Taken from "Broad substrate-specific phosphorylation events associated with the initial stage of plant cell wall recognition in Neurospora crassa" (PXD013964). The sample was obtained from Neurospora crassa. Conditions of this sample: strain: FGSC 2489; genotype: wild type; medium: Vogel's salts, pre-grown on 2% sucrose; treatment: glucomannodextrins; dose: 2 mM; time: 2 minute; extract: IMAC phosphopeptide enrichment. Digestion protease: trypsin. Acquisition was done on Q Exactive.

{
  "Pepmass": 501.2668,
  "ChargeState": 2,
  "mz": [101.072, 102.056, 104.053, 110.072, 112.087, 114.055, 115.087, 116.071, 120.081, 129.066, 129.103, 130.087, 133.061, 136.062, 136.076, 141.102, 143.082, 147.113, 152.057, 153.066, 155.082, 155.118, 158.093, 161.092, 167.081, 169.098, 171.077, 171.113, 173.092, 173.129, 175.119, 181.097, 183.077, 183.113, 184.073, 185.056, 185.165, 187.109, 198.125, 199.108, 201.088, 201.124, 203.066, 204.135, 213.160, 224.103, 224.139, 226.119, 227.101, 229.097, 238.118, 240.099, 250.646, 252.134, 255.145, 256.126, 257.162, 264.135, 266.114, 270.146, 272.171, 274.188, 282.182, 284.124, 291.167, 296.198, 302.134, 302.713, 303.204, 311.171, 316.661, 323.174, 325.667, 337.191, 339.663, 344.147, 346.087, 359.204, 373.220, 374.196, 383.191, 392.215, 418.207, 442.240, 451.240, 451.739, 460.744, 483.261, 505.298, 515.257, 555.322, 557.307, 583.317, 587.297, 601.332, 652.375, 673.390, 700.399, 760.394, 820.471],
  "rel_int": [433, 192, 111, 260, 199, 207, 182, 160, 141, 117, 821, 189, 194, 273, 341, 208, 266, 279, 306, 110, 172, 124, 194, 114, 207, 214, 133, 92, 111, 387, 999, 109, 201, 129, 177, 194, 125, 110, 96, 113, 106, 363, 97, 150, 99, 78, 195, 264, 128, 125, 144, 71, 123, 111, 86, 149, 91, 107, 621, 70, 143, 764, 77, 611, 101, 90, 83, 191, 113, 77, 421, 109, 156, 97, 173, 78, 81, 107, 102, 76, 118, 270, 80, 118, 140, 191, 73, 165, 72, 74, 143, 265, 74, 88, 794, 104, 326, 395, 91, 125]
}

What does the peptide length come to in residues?
9 residues.

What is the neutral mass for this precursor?
Mass (neutral) 1000.519 Da, computed as (m/z − 1.00728) × 2.

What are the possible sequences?
(+42.01)-ASTVTPEVR [firm, 99%]

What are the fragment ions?
102.056 → immonium E
112.087 → immonium R-NH3
114.055 → b1
158.093 → y1-NH3
173.092 → a2
175.119 → y1
183.077 → b2-H2O
201.088 → b2
250.646 → y4^2
257.162 → y2-NH3
274.188 → y2
284.124 → b3-H2O
302.134 → b3
383.191 → b4-H2O
483.261 → y4-NH3
583.317 → y5-H2O
601.332 → y5
700.399 → y6

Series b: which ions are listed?
b1, b2 and b3.

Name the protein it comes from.
Heat shock protein 90-associated (hsp90a, F5HII2), residues 2 to 10.

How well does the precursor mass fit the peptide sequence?
Theory gives m/z 501.2667; the error is then +0.1 ppm.